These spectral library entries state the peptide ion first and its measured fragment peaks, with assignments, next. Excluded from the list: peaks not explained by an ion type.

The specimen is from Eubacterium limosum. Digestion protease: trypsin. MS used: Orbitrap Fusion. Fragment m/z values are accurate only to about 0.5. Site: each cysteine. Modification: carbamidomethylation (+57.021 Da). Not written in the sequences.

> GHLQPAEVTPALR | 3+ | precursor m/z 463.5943
```text
279.23 21 (y5^2)
302.79 39 (b6^2)
328.81 7 (y6^2)
367.20 44 (b7^2)
393.34 8 (y7^2)
416.84 75 (b8^2)
429.03 27 (y8^2)
436.25 5 (b4)
456.31 100 (y4)
557.28 37 (y5)
558.33 12 (y5+i)
604.29 8 (b6)
656.40 17 (y6)
733.36 14 (b7)
734.45 6 (b7+i)
785.38 16 (y7)
786.26 8 (y7+i)
832.35 7 (b8)
933.48 6 (b9)
```
Assignment confidence: very high, 99%

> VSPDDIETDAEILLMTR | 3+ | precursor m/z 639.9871
```text
276.21 11 (y2)
407.31 37 (y3)
408.23 5 (y3+i)
520.30 33 (y4)
521.34 11 (y4+i)
578.11 8 (b11-18^2)
616.52 2 (y5-17)
627.62 16 (b6)
633.61 13 (y5)
700.06 64 (b13^2)
746.65 3 (y6)
747.49 6 (b14-18^2)
756.59 100 (b14^2 or b7)
822.00 22 (b15^2)
857.36 9 (b8)
872.58 17 (b16^2)
1172.61 8 (b11)
1285.60 9 (b12)
1286.64 6 (b12+i)
1511.77 2 (b14)
```
Assignment confidence: very high, 99%

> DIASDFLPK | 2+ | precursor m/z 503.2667
```text
201.14 40 (a2)
229.12 34 (b2)
244.11 13 (y2)
300.12 8 (b3)
357.25 2 (y3)
387.20 2 (b4)
494.34 26 (parent-18^2)
619.36 3 (y5)
706.34 23 (y6)
707.30 7 (y6+i)
744.37 3 (b7-18)
762.34 12 (b7)
763.36 5 (b7+i)
777.37 100 (y7)
778.35 41 (y7+i)
```
Assignment confidence: very high, 99%

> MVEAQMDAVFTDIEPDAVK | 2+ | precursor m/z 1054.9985
```text
529.37 60 (y5)
530.25 18 (y5+i)
640.41 18 (y6-18)
658.49 30 (y6)
805.28 11 (b7)
875.63 21 (y16^2)
876.42 12 (b8)
886.61 16 (y8)
887.55 8 (y8+i)
940.11 10 (y17^2)
958.52 12 (b9-17)
975.50 40 (b9)
976.52 20 (b9+i)
987.57 30 (y9)
988.51 10 (y9+i)
1122.65 24 (b10)
1134.61 100 (y10)
1135.52 33 (y10+i)
1223.57 25 (b11)
1233.69 25 (y11)
1234.83 9 (y11+i)
1304.72 19 (y12)
1401.91 9 (y13-18)
1419.67 26 (y13)
1420.70 12 (y13+i)
1433.75 10 (b13-18)
1451.78 33 (b13)
1452.92 18 (b13+i)
1550.71 23 (y14)
1562.77 9 (b14-18)
1580.77 48 (b14)
1581.78 16 (b14+i)
```
Assignment confidence: very high, 99%